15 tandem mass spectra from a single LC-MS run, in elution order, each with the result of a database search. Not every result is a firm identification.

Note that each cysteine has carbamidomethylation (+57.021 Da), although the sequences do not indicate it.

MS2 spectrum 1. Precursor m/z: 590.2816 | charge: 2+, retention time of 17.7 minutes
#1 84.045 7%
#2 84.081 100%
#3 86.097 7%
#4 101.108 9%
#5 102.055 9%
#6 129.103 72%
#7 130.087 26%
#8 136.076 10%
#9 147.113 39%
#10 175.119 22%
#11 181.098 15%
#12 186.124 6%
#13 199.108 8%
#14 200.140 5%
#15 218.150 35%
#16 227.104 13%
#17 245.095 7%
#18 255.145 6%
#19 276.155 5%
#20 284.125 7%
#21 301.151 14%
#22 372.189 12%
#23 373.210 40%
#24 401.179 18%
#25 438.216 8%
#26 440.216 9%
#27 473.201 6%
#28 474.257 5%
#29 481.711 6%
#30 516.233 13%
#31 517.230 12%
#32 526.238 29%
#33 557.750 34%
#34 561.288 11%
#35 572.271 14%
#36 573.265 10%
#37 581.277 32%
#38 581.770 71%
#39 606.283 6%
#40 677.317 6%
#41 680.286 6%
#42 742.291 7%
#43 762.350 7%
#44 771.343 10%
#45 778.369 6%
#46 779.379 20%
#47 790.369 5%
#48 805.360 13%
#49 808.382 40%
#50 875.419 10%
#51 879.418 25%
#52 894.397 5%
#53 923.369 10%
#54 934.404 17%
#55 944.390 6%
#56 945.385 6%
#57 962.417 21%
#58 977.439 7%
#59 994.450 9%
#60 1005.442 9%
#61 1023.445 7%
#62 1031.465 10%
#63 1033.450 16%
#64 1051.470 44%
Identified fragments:
* 84.045 = imm(E-H2O)
* 84.081 = imm(K-NH3)
* 101.108 = a(1)
* 102.055 = imm(E)
* 129.103 = y(1)-H2O
* 130.087 = y(1)-NH3
* 147.113 = y(1)
* 186.124 = b(2)
* 200.140 = y(2)-H2O
* 218.150 = y(2)
* 284.125 = b(3)-NH3
* 301.151 = b(3)
* 372.189 = b(4)
* 440.216 = y(9) 2+
* 473.201 = b(10)-NH3 2+
* 481.711 = b(10) 2+
* 517.230 = b(11) 2+
* 526.238 = y(11) 2+
* 581.277 = precursor-H2O 2+
* 581.770 = precursor-NH3 2+
* 762.350 = b(8)
* 790.369 = y(8)-H2O
* 808.382 = y(8)
* 879.418 = y(9)
* 945.385 = b(10)-NH3
* 962.417 = b(10)
* 994.450 = y(10)
* 1033.450 = b(11)
* 1051.470 = y(11)
Rank 1: KGDAPAAEAEAK with a sodium ion in place of a proton (+21.982 Da) (unlocalised)
Confidence: strong
From protein: Neuromodulin (Gap43, P06837) | Position in protein: 56-67

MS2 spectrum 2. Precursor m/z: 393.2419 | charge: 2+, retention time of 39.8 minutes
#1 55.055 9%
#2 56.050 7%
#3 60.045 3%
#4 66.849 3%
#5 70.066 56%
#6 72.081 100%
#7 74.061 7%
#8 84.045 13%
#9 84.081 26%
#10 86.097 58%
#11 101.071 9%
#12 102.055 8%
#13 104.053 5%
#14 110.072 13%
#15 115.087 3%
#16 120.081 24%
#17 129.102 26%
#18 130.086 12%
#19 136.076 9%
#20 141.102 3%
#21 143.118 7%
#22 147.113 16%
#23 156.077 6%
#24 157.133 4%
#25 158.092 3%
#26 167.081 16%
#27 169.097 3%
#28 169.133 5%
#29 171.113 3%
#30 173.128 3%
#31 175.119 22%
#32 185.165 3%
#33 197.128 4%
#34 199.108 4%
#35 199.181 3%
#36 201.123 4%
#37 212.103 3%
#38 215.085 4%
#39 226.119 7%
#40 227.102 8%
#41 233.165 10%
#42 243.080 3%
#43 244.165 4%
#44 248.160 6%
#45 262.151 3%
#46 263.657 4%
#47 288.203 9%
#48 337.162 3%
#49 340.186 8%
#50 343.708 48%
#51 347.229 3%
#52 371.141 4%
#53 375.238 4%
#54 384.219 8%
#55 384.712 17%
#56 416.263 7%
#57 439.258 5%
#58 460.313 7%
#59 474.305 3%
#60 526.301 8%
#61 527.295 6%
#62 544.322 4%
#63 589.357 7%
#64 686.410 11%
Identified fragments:
* 70.066 = imm(P)
* 72.081 = imm(V)
* 74.061 = imm(T)
* 84.045 = imm(E-H2O)
* 84.081 = imm(K-NH3)
* 86.097 = imm(L/I)
* 102.055 = imm(E)
* 129.102 = y(1)-H2O
* 130.086 = y(1)-NH3
* 147.113 = y(1)
* 169.133 = a(2)
* 173.128 = VT-CO internal
* 197.128 = b(2)
* 199.108 = PE-CO internal
* 201.123 = VT internal
* 227.102 = PE internal
* 248.160 = y(2)
* 340.186 = PEL internal
* 343.708 = y(6) 2+
* 347.229 = y(3)
* 439.258 = b(4)
* 460.313 = y(4)
* 589.357 = y(5)
* 686.410 = y(6)
Rank 1: VPELVTK
Confidence: very strong
Modified residues: none | From protein: Unconventional myosin-XVIIIa (Myo18a, Q9JMH9) | Position in protein: 193-199 | Residues the ladder does not order: none

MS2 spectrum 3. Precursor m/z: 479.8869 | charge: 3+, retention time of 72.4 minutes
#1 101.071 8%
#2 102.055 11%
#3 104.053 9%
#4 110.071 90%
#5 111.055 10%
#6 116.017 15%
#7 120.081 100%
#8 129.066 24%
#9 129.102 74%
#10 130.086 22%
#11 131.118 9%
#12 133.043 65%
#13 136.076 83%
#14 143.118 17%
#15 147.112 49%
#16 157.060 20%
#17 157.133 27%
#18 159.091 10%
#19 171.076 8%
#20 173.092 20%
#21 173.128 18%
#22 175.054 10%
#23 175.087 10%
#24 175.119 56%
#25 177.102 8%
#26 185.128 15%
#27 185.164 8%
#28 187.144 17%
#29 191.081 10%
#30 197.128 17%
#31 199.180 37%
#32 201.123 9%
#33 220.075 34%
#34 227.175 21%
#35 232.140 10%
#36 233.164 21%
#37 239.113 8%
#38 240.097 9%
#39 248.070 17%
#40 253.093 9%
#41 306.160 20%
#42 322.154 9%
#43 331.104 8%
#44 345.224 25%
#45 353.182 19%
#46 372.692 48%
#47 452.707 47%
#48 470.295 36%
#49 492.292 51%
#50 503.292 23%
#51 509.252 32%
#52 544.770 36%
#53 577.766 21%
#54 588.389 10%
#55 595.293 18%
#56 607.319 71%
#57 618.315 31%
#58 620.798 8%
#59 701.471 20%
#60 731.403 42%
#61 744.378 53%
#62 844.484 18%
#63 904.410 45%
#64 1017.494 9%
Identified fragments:
* 110.071 = imm(H)
* 120.081 = imm(F)
* 133.043 = a(1)
* 157.133 = AL-CO internal
* 173.092 = TA internal
* 175.119 = y(1)
* 185.128 = AL internal
* 220.075 = a(2)
* 232.140 = y(2)
* 248.070 = b(2)
* 253.093 = HD internal
* 331.104 = b(3)-H2O
* 345.224 = y(3)
* 372.692 = y(6) 2+
* 452.707 = y(7) 2+
* 492.292 = y(4)
* 509.252 = y(8) 2+
* 544.770 = y(9) 2+
* 595.293 = y(10) 2+
* 607.319 = y(5)
* 744.378 = y(6)
* 904.410 = y(7)
* 1017.494 = y(8)
Rank 1: CSTALCHDFLGR picked at isotope +1
Confidence: very strong
Modified residues: only the fixed ones | Residues the ladder does not order: C1-S2

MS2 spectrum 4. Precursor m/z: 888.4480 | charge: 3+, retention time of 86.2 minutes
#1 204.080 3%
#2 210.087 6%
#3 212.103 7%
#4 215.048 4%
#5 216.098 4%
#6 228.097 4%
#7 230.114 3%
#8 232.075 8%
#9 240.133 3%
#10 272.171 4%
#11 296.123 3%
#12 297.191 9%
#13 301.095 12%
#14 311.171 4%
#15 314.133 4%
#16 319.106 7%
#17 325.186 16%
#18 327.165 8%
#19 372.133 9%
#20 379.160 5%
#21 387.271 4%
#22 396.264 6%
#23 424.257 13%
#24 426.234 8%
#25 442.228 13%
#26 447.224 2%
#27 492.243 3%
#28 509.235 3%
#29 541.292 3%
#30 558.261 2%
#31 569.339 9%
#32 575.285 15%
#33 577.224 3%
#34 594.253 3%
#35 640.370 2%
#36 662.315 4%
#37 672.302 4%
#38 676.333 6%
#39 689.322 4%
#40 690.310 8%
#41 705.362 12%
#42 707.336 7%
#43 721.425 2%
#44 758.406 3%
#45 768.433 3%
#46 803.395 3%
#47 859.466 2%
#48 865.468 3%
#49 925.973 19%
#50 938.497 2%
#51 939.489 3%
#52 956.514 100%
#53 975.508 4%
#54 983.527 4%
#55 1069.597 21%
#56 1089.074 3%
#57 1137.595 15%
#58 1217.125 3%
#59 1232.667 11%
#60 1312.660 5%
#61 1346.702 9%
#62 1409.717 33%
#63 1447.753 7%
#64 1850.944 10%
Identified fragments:
* 204.080 = a(2)
* 212.103 = PGG internal
* 232.075 = b(2)
* 272.171 = y(2)
* 296.123 = PSE-H2O internal
* 301.095 = b(3)-H2O
* 314.133 = PSE internal
* 319.106 = b(3)
* 325.186 = PGGL internal
* 372.133 = b(4)-H2O
* 424.257 = KPPT internal
* 426.234 = QPSI internal
* 442.228 = PSEK internal
* 569.339 = y(5)
* 676.333 = b(14) 2+
* 705.362 = y(13) 2+
* 768.433 = y(7)
* 925.973 = y(17) 2+
* 975.508 = y(18) 2+
* 983.527 = y(9)
* 1089.074 = y(21) 2+
* 1137.595 = y(22) 2+
* 1312.660 = y(12)
* 1409.717 = y(13)
* 1850.944 = y(17)
Rank 1: ACSAPGGLVPSEKPPTMSQAQPSIPR
Confidence: strong
Modified residues: only the fixed ones | From protein: Phospholipid transfer protein C2CD2L (C2cd2l, Q80X80) | Position in protein: 259-284 | Residues the ladder does not order: A1-C2, G6-L8, P10-K13, P15-M17, S18-Q19, A20-Q21, P22-I24, P25-R26

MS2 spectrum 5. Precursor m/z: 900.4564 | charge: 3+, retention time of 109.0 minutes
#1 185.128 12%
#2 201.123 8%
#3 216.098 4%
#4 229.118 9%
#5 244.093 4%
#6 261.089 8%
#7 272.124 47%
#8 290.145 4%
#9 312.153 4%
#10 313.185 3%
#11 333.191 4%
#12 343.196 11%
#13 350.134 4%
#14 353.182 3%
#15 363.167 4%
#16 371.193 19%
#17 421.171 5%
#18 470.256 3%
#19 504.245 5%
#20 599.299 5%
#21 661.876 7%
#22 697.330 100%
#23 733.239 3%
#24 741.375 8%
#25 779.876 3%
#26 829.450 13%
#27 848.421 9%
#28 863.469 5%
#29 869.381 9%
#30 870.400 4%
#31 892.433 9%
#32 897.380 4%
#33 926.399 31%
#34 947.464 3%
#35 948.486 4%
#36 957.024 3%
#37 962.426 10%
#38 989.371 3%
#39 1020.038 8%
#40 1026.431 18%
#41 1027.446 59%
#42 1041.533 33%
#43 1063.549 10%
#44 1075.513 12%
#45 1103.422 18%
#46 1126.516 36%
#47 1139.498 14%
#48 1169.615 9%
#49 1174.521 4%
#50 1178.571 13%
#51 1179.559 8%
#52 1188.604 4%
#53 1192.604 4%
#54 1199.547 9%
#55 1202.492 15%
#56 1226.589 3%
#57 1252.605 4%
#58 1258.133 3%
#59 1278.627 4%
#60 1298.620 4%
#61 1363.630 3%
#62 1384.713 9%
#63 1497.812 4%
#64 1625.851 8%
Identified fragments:
* 185.128 = b(2)
* 829.450 = y(7)
* 1020.038 = y(18) 2+
* 1041.533 = y(9)
* 1063.549 = y(19) 2+
* 1169.615 = y(10)
* 1192.604 = y(21) 2+
* 1258.133 = y(22) 2+
* 1298.620 = b(12)-NH3
* 1384.713 = y(12)
* 1497.812 = y(13)
* 1625.851 = y(14)
Rank 1: AIMEQ[+0.9840]SGAWVQLSQKPDGINLQER
Confidence: weak
Not ruled out: AIMEQSGAWVQLSQKPDGINLQER picked at isotope +1 (weak)
Deamidation and a 13C precursor both add about 1 Da.
From protein: RNA-binding protein Nova-1 (Nova1, Q9JKN6) | Position in protein: 196-219

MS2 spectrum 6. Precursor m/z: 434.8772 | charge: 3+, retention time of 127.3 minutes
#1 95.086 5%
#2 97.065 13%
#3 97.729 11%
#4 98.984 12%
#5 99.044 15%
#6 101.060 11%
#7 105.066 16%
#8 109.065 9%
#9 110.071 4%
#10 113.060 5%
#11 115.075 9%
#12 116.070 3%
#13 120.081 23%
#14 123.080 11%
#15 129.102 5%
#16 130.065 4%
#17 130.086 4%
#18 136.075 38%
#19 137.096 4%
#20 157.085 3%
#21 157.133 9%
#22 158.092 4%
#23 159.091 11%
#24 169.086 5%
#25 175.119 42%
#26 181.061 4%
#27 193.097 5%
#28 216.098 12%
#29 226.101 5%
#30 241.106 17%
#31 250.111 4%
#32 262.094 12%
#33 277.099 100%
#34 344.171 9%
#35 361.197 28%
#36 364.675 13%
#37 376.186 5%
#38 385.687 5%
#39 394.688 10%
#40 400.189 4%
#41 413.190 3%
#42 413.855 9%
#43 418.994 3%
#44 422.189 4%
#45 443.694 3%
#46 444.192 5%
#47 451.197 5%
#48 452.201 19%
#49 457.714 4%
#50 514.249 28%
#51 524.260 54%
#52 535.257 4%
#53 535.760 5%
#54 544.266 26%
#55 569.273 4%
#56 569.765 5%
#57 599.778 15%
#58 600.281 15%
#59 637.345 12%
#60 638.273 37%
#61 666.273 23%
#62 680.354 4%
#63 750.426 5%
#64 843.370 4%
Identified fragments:
* 136.075 = imm(Y)
* 158.092 = y(1)-NH3
* 159.091 = imm(W)
* 175.119 = y(1)
* 216.098 = b(2)
* 344.171 = y(2)-NH3
* 361.197 = y(2)
* 443.694 = y(6)-NH3 2+
* 452.201 = y(6) 2+
* 524.260 = y(3)
* 535.257 = y(8)-H2O 2+
* 535.760 = y(8)-H2O 2+ 13C
* 544.266 = y(8) 2+
* 599.778 = y(9)-NH3 2+
* 600.281 = y(9)-NH3 2+ 13C
* 637.345 = y(4)
* 666.273 = b(6)
* 750.426 = y(5)
Rank 1: SQAIDLLYWR plus a calcium ion in place of two protons (+37.947 Da), site not determined
Confidence: strong
From protein: Reticulon (Rtn1, A3QM89) | Position in protein: 64-73

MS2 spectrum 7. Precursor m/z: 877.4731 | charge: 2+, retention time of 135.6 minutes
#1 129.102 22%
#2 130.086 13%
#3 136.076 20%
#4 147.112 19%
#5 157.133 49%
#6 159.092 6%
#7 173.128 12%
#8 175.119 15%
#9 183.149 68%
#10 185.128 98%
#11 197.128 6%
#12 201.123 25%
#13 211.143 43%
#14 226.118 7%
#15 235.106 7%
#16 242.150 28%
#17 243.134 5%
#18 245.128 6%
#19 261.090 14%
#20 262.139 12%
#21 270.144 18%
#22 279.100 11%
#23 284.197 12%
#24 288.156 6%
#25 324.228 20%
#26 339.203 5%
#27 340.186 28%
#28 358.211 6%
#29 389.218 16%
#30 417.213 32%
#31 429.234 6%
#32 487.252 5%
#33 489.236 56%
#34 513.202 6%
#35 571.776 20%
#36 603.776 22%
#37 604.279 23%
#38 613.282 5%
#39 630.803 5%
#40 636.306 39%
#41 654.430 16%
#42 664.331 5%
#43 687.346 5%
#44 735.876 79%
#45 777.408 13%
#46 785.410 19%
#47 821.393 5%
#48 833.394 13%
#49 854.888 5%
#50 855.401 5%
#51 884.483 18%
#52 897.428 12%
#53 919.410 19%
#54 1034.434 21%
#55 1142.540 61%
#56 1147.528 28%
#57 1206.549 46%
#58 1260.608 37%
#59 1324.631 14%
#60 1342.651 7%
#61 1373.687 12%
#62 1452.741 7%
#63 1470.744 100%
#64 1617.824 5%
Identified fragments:
* 129.102 = y(1)-H2O
* 130.086 = y(1)-NH3
* 136.076 = imm(Y)
* 147.112 = y(1)
* 157.133 = a(2)
* 183.149 = PI-CO internal
* 185.128 = b(2)
* 197.128 = VP internal
* 211.143 = PI internal
* 262.139 = y(2)
* 270.144 = VST-H2O internal
* 279.100 = YD internal
* 284.197 = b(3)
* 288.156 = VST internal
* 324.228 = PIL internal
* 613.282 = y(5)
* 630.803 = y(11) 2+
* 687.346 = y(12) 2+
* 735.876 = y(13) 2+
* 785.410 = y(14) 2+
* 897.428 = y(8)
* 1034.434 = y(9)
* 1147.528 = y(10)
* 1260.608 = y(11)
* 1373.687 = y(12)
* 1452.741 = y(13)-H2O
* 1470.744 = y(13)
Rank 1: AIVPILLDANVSTYDK and a sodium ion in place of a proton (+21.982 Da), position not fixed by the fragments
Confidence: strong
From protein: Syntaxin-binding protein 1 (Stxbp1, O08599) | Position in protein: 389-404

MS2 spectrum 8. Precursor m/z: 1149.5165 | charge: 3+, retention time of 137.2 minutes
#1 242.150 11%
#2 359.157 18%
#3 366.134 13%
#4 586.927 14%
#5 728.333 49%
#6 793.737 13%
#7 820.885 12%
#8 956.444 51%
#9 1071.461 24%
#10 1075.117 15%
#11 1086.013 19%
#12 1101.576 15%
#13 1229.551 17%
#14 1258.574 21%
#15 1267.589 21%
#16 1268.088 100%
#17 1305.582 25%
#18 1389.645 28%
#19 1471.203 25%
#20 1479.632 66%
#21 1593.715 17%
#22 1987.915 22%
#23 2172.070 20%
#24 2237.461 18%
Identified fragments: no assignments
Rank 1: unidentified

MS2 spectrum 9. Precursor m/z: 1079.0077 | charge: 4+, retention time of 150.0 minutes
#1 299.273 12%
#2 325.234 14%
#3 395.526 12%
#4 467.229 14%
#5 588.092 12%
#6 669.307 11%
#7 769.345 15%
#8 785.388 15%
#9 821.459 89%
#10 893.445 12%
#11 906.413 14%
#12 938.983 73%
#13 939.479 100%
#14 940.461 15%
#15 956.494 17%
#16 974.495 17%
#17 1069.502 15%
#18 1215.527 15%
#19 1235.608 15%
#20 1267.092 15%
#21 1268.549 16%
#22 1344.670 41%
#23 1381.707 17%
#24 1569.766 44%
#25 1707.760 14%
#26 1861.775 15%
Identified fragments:
* 769.345 = y(6)
* 785.388 = y(13) 2+
* 906.413 = y(7)
* 938.983 = y(16) 2+
* 939.479 = y(16) 2+ 13C
* 974.495 = y(17) 2+
* 1344.670 = y(11)
* 1569.766 = y(13)
Rank 1: EM[+15.9949]DSCPVVGEFPSQNDINLSEAPPLPQPEVIHNMTEFK picked at isotope +1
Confidence: weak

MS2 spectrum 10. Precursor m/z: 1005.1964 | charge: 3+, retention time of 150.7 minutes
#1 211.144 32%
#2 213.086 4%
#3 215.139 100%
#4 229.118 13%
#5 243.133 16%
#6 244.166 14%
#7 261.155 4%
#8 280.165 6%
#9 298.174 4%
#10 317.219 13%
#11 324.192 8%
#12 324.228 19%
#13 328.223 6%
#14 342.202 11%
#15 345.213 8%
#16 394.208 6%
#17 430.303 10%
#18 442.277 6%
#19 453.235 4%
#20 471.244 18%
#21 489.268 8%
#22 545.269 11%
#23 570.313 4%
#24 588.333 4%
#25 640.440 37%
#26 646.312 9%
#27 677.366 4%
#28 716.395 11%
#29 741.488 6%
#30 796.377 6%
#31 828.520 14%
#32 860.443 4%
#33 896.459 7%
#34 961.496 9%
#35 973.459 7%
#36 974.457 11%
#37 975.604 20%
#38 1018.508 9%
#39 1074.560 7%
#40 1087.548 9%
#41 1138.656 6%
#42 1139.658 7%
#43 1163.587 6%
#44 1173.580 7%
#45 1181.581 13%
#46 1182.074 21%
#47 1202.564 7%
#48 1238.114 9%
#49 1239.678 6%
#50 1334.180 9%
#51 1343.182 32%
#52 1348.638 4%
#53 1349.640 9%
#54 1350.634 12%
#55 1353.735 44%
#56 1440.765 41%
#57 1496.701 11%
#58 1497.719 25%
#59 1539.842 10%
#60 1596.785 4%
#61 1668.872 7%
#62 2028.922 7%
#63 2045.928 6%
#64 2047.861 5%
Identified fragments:
* 261.155 = y(2)
* 489.268 = y(4)
* 588.333 = y(5)
* 677.366 = y(12) 2+
* 716.395 = y(6)
* 1353.735 = y(12)
* 1440.765 = y(13)
* 1539.842 = y(14)
* 1668.872 = y(15)
Rank 1: WFEVERRELVEVSPLENAIQVVENK picked at isotope +1
Confidence: weak

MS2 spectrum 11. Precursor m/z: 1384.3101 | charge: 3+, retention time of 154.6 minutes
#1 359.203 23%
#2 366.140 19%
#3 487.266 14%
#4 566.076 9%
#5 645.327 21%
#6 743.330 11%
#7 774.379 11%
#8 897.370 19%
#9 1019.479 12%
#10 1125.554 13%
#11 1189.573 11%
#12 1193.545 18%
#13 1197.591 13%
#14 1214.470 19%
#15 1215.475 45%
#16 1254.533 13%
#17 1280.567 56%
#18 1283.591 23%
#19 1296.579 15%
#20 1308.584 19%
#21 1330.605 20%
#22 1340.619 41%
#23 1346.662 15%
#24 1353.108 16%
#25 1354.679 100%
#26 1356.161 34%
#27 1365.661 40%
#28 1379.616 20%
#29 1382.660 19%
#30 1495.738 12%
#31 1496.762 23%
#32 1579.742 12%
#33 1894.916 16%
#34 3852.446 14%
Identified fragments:
* 359.203 = y(3)
* 487.266 = y(4)
* 645.327 = y(6)
* 774.379 = y(7)
* 897.370 = b(7)
* 1019.479 = y(10)
* 1193.545 = y(12)
* 1280.567 = y(13)
* 1379.616 = y(14)
* 1579.742 = y(16)
* 1894.916 = y(19)
Rank 1: M[+15.9949]YTDIQEPMLNAAQEQFGGNPFASLVSSSSSAEGTQPSR picked at isotope +2
Confidence: moderate
Not ruled out: M[+15.9949]YTDIQEPMLN[+0.9840]AAQEQFGGNPFASLVSSSSSAEGTQPSR picked at isotope +1 (very weak)
Deamidation and a 13C precursor both add about 1 Da.

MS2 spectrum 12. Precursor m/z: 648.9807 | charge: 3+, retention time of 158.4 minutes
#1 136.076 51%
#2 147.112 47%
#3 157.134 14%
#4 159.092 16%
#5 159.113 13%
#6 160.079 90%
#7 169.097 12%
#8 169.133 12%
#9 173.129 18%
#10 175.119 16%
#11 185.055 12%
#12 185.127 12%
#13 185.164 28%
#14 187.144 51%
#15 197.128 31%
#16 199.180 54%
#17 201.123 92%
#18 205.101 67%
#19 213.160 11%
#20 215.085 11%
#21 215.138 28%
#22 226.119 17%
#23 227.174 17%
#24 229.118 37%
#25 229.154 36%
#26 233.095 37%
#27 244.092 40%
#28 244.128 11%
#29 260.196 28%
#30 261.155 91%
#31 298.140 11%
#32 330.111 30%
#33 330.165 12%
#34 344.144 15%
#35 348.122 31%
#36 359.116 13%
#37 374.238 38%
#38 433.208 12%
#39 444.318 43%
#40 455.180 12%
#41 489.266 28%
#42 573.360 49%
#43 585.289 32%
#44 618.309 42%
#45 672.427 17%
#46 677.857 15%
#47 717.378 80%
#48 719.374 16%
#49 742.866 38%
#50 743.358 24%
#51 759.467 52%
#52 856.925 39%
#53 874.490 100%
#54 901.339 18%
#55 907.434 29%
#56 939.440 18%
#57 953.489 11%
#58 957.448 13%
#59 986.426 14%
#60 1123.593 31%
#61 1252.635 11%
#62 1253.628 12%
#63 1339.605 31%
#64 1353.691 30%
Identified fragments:
* 147.112 = y(1)
* 205.101 = a(2)
* 215.085 = b(2)-H2O
* 233.095 = b(2)
* 244.128 = y(2)-NH3
* 261.155 = y(2)
* 330.111 = b(3)-H2O
* 330.165 = TDI internal
* 344.144 = VED internal
* 348.122 = b(3)
* 374.238 = y(3)
* 489.266 = y(4)
* 618.309 = y(5)
* 717.378 = y(6)
* 742.866 = y(13) 2+
* 856.925 = y(15) 2+
* 901.339 = b(8)
* 1252.635 = y(11)
* 1253.628 = y(11) 13C
* 1353.691 = y(12)
Rank 1: MTDIMTEGITIVEDINK with a sodium ion in place of a proton (+21.982 Da); the site is not settled
Confidence: strong
From protein: Syntaxin-binding protein 1 (Stxbp1, O08599) | Position in protein: 47-63

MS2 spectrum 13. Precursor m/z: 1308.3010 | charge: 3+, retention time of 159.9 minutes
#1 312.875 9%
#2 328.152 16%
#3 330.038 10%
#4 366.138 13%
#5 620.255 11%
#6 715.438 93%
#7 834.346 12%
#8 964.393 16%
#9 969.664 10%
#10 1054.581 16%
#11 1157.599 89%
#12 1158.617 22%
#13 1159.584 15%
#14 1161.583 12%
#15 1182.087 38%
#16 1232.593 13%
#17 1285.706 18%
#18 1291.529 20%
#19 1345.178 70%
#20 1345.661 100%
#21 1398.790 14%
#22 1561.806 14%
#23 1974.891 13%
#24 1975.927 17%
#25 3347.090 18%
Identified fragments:
* 328.152 = PET internal
* 715.438 = y(7)
* 834.346 = b(7)
* 1157.599 = y(11)
* 1232.593 = b(11)
* 1285.706 = y(12)
* 1345.178 = y(24) 2+
* 1398.790 = y(13)
Rank 1: VEDDFLDLDAVPETPVFDCVMDIKPETDPASLTVK picked at isotope +2
Confidence: weak

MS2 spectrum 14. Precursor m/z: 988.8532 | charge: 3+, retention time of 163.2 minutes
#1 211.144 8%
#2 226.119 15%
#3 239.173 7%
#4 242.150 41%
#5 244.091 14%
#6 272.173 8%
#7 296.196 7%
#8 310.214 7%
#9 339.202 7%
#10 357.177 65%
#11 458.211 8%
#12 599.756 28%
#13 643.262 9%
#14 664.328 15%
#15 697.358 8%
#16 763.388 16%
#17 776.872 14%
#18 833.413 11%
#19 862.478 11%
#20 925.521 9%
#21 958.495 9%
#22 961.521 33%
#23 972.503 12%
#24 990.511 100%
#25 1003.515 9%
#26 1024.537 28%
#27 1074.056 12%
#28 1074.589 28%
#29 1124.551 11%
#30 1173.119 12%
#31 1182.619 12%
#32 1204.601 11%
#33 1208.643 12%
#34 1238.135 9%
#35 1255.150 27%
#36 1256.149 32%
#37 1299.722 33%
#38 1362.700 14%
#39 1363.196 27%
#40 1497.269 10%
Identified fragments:
* 242.150 = b(2)
* 339.202 = QLP internal
* 357.177 = b(3)
* 664.328 = y(7)
* 763.388 = y(8)
* 862.478 = y(9)
* 961.521 = y(10)
* 1024.537 = y(20) 2+
* 1074.056 = y(21) 2+
* 1173.119 = y(23)-NH3 2+
* 1255.150 = y(24) 2+
* 1299.722 = y(13)
Rank 1: LQDVFNTVGADIIQLPQIVVVGTQSSGK and a calcium ion in place of two protons (+37.947 Da), position not fixed by the fragments
Confidence: weak

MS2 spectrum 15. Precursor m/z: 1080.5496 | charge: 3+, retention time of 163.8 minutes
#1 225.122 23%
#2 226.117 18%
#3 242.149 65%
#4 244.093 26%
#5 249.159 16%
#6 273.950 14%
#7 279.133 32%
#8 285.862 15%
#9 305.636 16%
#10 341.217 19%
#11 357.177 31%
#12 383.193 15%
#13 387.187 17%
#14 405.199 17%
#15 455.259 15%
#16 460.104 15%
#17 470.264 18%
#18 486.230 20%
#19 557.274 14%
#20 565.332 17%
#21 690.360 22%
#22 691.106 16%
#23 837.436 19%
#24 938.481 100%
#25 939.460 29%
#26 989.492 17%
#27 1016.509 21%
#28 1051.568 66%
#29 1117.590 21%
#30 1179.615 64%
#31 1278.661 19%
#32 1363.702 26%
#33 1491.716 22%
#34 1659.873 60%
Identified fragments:
* 225.122 = b(2)-NH3
* 242.149 = b(2)
* 244.093 = QD internal
* 357.177 = b(3)
* 387.187 = y(3)-H2O
* 405.199 = y(3)
* 470.264 = b(4)
* 690.360 = y(6)
* 837.436 = y(7)
* 938.481 = y(8)
* 1051.568 = y(9)
* 1179.615 = y(10)
Rank 1: LQDLEVANQTLKDEYDALQITFTALEEK picked at isotope +1
Confidence: moderate
Not ruled out: LQDLEVAN[+0.9840]QTLKDEYDALQITFTALEEK (very weak)
Deamidation and a 13C precursor both add about 1 Da.
From protein: Autophagy-related protein 16-1 (Atg16l1, Q8C0J2) | Position in protein: 152-179

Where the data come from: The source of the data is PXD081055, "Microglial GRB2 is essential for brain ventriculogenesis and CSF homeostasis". Organism: Mus musculus. Whole brain lysed in RIPA, reduced, alkylated, chloroform/methanol precipitated, LysC/trypsin digested, C18 desalted; nanoLC (nanoACQUITY C18, 180 min gradient) on Q Exactive Plus, data-dependent top-20 HCD, label-free quantification. Sample details: material: whole brain; genotype: microglia-specific Grb2 knockout (Cx3cr1-Cre Grb2 fl/fl); health: hydrocephalus. Digested with trypsin. Which instrument and fragmentation? Q Exactive Plus and HCD.